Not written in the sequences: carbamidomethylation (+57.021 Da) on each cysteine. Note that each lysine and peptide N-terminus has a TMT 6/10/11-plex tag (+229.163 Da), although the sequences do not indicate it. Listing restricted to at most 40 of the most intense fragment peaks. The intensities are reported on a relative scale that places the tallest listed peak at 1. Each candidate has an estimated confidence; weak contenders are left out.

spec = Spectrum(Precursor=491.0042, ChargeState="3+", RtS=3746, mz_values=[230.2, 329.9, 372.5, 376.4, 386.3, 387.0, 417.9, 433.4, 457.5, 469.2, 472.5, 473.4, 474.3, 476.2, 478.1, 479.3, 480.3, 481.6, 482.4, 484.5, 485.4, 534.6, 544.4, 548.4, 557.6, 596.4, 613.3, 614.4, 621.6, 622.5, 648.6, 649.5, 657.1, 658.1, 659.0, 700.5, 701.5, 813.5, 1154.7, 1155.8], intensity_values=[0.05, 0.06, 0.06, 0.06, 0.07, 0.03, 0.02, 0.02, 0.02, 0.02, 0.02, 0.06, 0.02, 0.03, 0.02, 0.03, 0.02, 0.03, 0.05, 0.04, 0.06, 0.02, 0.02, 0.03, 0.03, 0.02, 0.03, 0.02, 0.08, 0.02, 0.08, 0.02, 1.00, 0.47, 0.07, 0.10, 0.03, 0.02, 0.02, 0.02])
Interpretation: AKLPNLK 50%; else LNIKAPK 15%; else something unlisted 35%
Neutral mass: 1469.991 Da
Fragment assignments (first sequence): 376.4: y1; 700.5: y4; 813.5: y5; 329.9: b2^2+; 386.3: b3^2+; 548.4: b6^2+; 701.5: y4 isotope

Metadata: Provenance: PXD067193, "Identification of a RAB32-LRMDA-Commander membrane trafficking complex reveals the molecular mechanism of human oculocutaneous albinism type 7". Organism: Homo sapiens. Experimental condition: material: GFP-trap pulldown from cultured cells; treatment: GFP-trap pull-down; method: TMT 10plex, high-pH fractionated, SPS-MS3, Proteome Discoverer result file. Digestion: trypsin. Which fragmentation method? CID. Fragments were measured at unit resolution, so match them within 0.5 m/z.